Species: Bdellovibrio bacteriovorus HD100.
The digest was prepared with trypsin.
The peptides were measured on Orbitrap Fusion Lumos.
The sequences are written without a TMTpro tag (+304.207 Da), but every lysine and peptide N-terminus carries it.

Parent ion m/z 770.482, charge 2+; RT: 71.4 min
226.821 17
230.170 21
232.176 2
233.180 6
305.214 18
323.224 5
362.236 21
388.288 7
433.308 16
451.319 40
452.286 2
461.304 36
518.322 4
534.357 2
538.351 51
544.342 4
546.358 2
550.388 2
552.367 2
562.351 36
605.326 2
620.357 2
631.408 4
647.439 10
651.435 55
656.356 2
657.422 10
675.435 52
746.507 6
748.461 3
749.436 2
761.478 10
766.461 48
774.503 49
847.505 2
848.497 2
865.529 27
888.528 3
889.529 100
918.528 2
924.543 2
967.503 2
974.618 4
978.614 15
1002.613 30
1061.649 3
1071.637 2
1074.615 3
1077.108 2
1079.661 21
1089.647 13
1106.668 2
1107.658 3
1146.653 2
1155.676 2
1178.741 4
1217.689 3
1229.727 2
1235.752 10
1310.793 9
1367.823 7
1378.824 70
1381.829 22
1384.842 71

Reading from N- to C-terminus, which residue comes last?
K (lysine).

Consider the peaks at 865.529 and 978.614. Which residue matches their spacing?
A residue mass of 113.084, that of leucine or isoleucine (L/I), matches the observed gap of 113.085.

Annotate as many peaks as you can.
451.319 y(1), 538.351 y(2), 651.435 y(3), 766.461 y(4), 865.529 y(5), 978.614 y(6), 1079.661 y(7), 362.236 b(1), 461.304 b(2), 562.351 b(3), 675.435 b(4), 774.503 b(5), 889.529 b(6), 1002.613 b(7), 1089.647 b(8), 749.436 y(4)-NH3, 848.497 y(5)-NH3, 1061.649 y(7)-H2O, 544.342 b(3)-H2O, 657.422 b(4)-H2O, 1071.637 b(8)-H2O, 433.308 a(2), 534.357 a(3), 647.439 a(4), 746.507 a(5), 974.618 a(7), 761.478 p-H2O 2+, 305.214 tag ion

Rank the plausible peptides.
GVTLVDISK (confidence 99%)

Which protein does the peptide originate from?
DNA gyrase subunit A (gyrA, Q6MRR7), residues 9 to 17.

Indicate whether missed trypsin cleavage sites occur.
No missed sites.